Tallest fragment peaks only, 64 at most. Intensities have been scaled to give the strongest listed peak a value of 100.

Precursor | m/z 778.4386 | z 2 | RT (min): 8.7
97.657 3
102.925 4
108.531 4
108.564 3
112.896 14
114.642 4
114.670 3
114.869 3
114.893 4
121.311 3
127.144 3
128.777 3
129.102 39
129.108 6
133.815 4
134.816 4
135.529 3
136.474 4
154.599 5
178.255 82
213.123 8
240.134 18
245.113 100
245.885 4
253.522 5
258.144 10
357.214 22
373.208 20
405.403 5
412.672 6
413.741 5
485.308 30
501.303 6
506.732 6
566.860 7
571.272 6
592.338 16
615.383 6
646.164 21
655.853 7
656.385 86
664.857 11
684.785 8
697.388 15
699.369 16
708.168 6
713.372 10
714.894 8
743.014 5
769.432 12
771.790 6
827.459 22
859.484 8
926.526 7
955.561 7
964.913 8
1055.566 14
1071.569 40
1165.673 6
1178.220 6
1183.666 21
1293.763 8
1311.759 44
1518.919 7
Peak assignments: 240.134: internal EK-H2O; 245.113: y2; 258.144: internal EK; 357.214: b3; 373.208: y3; 485.308: b4; 501.303: y4; 571.272: internal PDTKE; 592.338: b10++; 655.853: y11-H2O++; 656.385: b11++; 664.857: y11++; 697.388: b6; 699.369: internal PDTKEK; 769.432: precursor-H2O++; 859.484: y7; 926.526: b8; 1055.566: b9; 1071.569: y9; 1183.666: b10; 1293.763: b11-H2O; 1311.759: b11
Shortlist:
* KVEKPDTKEKKPE, probability 99%
Modifications: none; Molecular formula: C68H118N18O23; Precursor error: +0.6 ppm; Matched intensity: 58%; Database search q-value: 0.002; Neutral mass: 1554.863 Da; Order taken from the database: K1-V2, P5-D6, T7-K8, P12-E13

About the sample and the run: The sample was taken from Homo sapiens. Proteins were cut into peptides with Glu-C. Acquisition: HCD on Orbitrap Fusion Lumos.